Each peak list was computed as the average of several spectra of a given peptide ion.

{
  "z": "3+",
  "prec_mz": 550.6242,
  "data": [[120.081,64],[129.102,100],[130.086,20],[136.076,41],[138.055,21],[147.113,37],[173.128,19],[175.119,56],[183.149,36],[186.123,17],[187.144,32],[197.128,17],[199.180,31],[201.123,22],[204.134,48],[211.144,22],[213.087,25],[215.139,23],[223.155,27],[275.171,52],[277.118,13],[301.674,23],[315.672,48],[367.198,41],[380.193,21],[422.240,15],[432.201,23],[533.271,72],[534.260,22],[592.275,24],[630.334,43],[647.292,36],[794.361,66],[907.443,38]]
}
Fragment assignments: 175.119 [y1], 432.201 [y3], 647.292 [y5], 794.361 [y6], 907.443 [y7], 380.193 [b3], 630.334 [b5], 315.672 [b5(2+)], 223.155 [a2], 120.081 [imm. F]
Possible identities: {"HIEIHLLFTNPC[Carbamidomethyl]R": 0.99}
Modified residues: carbamidomethylation on C12
Chemical formula: C74H116N22O19S
Monoisotopic mass: 1648.8508 Da
Cleavages seen: 7 of 12
Order not shown by the fragments: H1-E3, I4-H5, T9-N10, P11-C12

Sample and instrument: This one is from Escherichia coli. Fragmentation mode: HCD.